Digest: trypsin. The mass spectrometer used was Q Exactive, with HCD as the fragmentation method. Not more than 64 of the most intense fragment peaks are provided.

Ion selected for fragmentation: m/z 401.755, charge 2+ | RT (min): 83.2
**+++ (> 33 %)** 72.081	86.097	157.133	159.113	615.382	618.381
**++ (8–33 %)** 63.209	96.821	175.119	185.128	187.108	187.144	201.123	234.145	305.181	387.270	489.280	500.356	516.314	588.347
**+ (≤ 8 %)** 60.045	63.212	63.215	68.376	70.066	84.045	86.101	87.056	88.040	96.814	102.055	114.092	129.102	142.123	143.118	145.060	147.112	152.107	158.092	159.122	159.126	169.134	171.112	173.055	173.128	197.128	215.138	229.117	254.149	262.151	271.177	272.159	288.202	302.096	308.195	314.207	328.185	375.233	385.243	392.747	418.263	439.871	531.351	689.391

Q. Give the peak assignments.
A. {"y1": 147.112, "y2": 234.145, "y3": 305.181, "y4": 418.263, "y5": 531.351, "y6": 618.381, "b2": 185.128, "b3": 272.159, "b4": 385.243, "y1-H2O": 129.102, "y4-NH3++": 201.123, "b3-H2O": 254.149, "a2": 157.133, "parent-H2O++": 392.747, "int ISL": 314.207, "imm. S": 60.045, "imm. L/I": 86.097}

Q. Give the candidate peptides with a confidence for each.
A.
- AISLIASK (confidence 99%)

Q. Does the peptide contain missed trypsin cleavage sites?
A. Missed sites: 0.

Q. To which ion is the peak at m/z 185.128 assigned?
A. The peak at m/z 185.128 comes from b2, that is, the first 2 residues (AI), charge 1+.

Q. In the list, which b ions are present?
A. b2, b3 and b4.